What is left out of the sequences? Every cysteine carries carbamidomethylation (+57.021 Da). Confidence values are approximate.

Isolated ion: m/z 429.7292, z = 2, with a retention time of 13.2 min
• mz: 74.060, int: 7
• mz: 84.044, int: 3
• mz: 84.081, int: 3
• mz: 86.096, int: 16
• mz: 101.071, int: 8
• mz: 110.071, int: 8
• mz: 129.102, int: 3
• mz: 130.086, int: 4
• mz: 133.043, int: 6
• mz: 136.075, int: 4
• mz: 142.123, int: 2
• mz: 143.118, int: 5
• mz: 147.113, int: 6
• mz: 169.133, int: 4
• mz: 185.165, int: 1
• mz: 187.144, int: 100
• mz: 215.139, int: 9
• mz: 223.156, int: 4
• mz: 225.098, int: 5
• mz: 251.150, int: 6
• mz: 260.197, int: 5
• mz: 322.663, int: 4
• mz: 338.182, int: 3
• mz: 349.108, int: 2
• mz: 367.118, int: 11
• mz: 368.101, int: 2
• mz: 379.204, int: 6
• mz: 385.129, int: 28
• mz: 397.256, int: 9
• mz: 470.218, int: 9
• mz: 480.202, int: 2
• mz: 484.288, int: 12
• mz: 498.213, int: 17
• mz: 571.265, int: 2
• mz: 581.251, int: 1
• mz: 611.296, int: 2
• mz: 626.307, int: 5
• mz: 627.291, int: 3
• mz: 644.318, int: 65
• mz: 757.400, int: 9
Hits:
  TLCSHIK (prob. 99%)
Molecular formula: C36H63N11O11S
Monoisotopic mass: 857.4429 Da
Precursor mass error: +1.1 ppm
Share of listed intensity explained: 89%
Bonds covered: 6 of 6
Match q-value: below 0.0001
Protein: Ribosomal protein RPL9 (RPL9, A0A125YRM2)
Taxon: Toxoplasma gondii
Neutral mass: 857.444 Da
Order taken from the database: none
Assignments: [(147.113, "y1"), (260.197, "y2"), (397.256, "y3"), (484.288, "y4"), (644.318, "y5"), (322.663, "y5^2"), (757.400, "y6"), (379.204, "y6^2"), (215.139, "b2"), (129.102, "y1-H2O"), (130.086, "y1-NH3"), (626.307, "y5-H2O"), (627.291, "y5-NH3"), (581.251, "b5-H2O"), (74.060, "a1"), (187.144, "a2"), (223.156, "int(HI-CO)"), (225.098, "int(SH)"), (251.150, "int(HI)"), (338.182, "int(SHI)"), (367.118, "int(CSH-H2O)"), (385.129, "int(CSH)"), (498.213, "int(LCSH)"), (84.081, "imm. K-NH3"), (86.096, "imm. L/I"), (110.071, "imm. H"), (133.043, "imm. C(cam)")]

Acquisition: Sample source (organism): Toxoplasma gondii ME49. Experimental condition: strain: ME49; extract: in-gel tryptic digest. The proteins were cleaved with trypsin. The data come from Orbitrap Eclipse.